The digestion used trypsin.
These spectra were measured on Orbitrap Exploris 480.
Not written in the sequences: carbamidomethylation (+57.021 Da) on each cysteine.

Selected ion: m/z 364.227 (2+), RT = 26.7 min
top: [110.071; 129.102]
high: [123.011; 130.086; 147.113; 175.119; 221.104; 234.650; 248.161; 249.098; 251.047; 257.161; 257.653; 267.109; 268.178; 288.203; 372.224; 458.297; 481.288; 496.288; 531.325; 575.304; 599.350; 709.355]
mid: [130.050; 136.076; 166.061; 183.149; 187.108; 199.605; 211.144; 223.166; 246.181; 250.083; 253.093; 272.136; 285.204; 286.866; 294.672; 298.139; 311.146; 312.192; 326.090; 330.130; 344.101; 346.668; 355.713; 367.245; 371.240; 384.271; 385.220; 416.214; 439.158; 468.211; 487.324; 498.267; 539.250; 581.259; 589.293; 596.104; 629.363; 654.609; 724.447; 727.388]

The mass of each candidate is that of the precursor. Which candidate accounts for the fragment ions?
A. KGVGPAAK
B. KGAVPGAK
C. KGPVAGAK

(B)
For the b and y ions, the match counts are 2 for A, 4 for B and 2 for C.

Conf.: high
Interpreted peaks:
129.102 y1-18
130.086 y1-17
147.113 y1
257.161 b3
355.713 precursor-17^2
372.224 y4
599.350 y7